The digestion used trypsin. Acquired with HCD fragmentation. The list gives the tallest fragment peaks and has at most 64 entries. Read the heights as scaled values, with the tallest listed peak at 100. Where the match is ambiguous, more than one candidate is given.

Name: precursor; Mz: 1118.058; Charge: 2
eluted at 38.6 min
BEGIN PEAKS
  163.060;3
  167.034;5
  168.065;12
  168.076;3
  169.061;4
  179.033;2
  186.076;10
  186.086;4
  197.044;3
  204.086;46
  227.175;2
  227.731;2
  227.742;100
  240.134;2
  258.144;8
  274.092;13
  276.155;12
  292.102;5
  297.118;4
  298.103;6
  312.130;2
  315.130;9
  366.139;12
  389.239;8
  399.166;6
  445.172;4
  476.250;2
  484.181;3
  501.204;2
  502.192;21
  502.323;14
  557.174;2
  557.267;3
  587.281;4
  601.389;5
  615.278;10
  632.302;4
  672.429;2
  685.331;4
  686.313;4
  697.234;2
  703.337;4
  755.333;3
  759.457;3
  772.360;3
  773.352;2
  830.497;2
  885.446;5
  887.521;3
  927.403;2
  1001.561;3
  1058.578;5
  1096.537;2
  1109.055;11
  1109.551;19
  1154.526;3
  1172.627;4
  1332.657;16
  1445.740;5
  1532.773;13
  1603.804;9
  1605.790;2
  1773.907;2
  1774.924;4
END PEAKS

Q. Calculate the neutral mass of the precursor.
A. 2234.101 Da = 2 × (m/z − 1.00728).

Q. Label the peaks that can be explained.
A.
276.16 → y2
389.24 → y3
502.32 → y4
601.39 → y5
672.43 → y6
759.46 → y7
830.50 → y8
887.52 → y9
1001.56 → y11
1058.58 → y12
1172.63 → y13
1332.66 → y14
1445.74 → y15
1532.77 → y16
1603.80 → y17
1773.91 → y19
186.09 → b2
315.13 → b3
632.30 → b6
703.34 → b7
258.14 → y2-H2O
168.08 → b2-H2O
169.06 → b2-NH3
297.12 → b3-H2O
298.10 → b3-NH3
445.17 → b4-NH3
501.20 → b5-H2O
502.19 → b5-NH3
615.28 → b6-NH3
685.33 → b7-H2O
686.31 → b7-NH3
772.36 → b8-H2O
773.35 → b8-NH3
885.45 → b9-H2O
1109.06 → p-H2O++
1109.55 → p-NH3++
227.18 → LI internal
1774.92 → y19 M+1

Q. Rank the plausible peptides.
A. QGEFGLASIC(cam)NGGGGASAVLIEK - 0.99

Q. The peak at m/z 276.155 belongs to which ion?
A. The ion observed at m/z 276.155 is y2. It represents the last 2 residues (EK), charge 1+.